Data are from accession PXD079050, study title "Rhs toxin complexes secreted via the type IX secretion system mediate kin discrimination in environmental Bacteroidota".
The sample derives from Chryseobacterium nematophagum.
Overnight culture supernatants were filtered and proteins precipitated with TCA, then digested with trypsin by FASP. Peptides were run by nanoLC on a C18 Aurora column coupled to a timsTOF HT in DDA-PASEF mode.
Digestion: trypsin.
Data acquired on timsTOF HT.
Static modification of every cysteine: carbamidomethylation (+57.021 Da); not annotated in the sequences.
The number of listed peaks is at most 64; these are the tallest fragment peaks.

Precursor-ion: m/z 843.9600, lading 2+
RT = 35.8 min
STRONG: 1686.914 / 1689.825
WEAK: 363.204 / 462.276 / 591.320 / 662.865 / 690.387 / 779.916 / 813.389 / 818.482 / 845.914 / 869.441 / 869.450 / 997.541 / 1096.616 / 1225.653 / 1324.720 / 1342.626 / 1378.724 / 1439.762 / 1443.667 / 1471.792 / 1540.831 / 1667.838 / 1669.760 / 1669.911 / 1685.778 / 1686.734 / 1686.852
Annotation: 869.441 is y7, 997.541 is y8, 1096.616 is y9, 1225.653 is y10, 1324.720 is y11, 662.865 is y11++, 1471.792 is y12, 363.204 is b3, 462.276 is b4, 591.320 is b5, 690.387 is b6, 818.482 is b7, 1439.762 is b12, 1540.831 is b13, 1686.914 is precursor
Leading candidate: SKFVEVKPTFFETK [99%]
Elemental formula: C81H123N17O22
Calculated mass: 1685.9029 Da
Intensity explained: 67%
Organism: Chryseobacterium nematophagum
Measured neutral mass: 1685.905 Da